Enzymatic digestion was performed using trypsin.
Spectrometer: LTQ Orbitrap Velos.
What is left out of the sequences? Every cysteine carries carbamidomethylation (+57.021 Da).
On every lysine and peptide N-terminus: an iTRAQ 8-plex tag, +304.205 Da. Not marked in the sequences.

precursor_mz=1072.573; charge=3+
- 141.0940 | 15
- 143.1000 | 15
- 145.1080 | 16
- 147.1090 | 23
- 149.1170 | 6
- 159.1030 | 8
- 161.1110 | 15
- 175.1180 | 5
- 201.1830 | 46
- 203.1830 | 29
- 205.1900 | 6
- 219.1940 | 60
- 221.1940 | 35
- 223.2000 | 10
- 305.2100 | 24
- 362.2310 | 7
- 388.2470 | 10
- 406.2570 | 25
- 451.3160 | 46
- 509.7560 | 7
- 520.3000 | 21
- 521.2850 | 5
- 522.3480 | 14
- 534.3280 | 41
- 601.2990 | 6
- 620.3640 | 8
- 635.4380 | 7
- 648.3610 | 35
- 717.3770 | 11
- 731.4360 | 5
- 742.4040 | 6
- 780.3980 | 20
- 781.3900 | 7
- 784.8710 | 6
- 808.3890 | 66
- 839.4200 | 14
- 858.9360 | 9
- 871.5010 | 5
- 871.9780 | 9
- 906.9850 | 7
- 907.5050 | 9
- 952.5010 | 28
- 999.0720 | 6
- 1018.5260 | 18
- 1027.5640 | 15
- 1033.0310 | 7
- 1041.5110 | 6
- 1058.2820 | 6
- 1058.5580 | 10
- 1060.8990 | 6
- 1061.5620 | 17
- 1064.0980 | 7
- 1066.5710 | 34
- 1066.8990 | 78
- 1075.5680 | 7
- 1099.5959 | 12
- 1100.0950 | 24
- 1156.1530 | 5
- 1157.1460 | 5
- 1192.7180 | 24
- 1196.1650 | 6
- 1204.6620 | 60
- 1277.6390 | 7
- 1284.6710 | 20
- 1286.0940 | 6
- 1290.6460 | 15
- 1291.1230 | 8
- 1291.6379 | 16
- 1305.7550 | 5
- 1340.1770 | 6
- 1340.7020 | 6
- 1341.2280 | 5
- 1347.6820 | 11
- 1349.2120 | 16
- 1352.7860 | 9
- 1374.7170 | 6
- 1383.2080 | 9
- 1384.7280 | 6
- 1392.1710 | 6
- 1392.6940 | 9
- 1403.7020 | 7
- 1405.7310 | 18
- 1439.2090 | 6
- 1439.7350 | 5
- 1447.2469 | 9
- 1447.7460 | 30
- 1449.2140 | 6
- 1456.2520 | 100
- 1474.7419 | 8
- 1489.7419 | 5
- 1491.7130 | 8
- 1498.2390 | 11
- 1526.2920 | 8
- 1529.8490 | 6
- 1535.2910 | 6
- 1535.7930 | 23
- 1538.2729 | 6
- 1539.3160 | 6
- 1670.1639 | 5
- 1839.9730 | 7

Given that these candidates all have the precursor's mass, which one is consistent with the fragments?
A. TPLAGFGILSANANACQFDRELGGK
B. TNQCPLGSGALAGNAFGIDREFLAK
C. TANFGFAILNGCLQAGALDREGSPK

Candidate B, TNQCPLGSGALAGNAFGIDREFLAK. Counting the matched b and y ions gives 4 for A, 25 for B and 4 for C.

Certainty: secure, 99%
Fragment annotation: cleaved tag 305.2100, b1 406.2570, y1 451.3160, b2 520.3000, y2 522.3480, y6++ 534.3280, a3 620.3640, y3 635.4380, b3 648.3610, a4 780.3980, b4 808.3890, y14++ 906.9850, y16++ 999.0720, b6 1018.5260, y17++ 1027.5640, precursor-H2O+++ 1066.5710, precursor-NH3+++ 1066.8990, b7 1075.5680, y19++ 1099.5959, y19++ isotope 1100.0950, y20++ 1156.1530, y21-NH3++ 1196.1650, y21++ 1204.6620, y22++ 1284.6710, b10 1290.6460, b22++ 1291.1230, y23-NH3++ 1340.1770, b23++ 1347.6820, y9 1352.7860, b24++ 1383.2080, b11 1403.7020, y24++ 1405.7310, b12 1474.7419